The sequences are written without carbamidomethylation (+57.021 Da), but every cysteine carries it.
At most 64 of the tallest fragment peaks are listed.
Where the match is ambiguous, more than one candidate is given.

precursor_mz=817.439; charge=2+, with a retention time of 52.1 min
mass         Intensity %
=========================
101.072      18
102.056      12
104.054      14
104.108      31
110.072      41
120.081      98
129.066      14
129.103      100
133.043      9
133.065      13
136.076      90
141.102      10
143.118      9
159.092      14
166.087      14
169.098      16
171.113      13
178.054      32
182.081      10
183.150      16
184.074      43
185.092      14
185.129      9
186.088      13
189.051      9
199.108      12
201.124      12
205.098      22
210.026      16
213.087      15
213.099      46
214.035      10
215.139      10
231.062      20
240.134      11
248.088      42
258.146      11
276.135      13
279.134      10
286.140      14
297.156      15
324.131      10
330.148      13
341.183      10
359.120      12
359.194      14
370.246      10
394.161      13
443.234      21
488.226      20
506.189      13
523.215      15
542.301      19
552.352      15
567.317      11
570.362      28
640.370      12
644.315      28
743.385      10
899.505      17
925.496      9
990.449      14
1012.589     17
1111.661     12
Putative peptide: KQLTVPTMLVFGAND (good, 90%)
PTMs: none; Chemical formula: C73H120N18O22S; Explained intensity: 32%; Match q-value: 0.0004; Observed mass: 1632.863 Da; Residues whose order the peaks leave open: K1-L3, T4-V5, P6-M8, F11-A13, N14-D15
Identified fragments: 120.081 immonium F, 248.088 y(2), 570.362 b(5), 443.234 internal PTML, 231.062 y(2)-NH3, 542.301 internal PTMLV, 101.072 immonium Q, 899.505 b(8), 1012.589 b(9), 523.215 y(5), 552.352 b(5)-H2O, 104.054 immonium M, 276.135 internal FGA, 506.189 y(5)-NH3, 330.148 internal PTM, 359.120 y(4)-NH3, 1111.661 b(10), 240.134 b(2)-NH3, 370.246 b(3)

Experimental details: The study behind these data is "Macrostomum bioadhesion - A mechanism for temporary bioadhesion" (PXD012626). The biological source of the sample is Macrostomum lignano. Footprint, tail tissue or PNA pull-down proteins reduced (DTT), alkylated (iodoacetamide), digested with trypsin, chymotrypsin, V8, LysC or LysN, ZipTip C18 cleanup; nano-HPLC C18 column coupled to Q Exactive. Sample details: strain: DV1; material: tail tissue; extract: deglycosylated. The peptides come from proteins digested with Lys-N. Fragmentation was carried out by HCD, with Q Exactive as the instrument.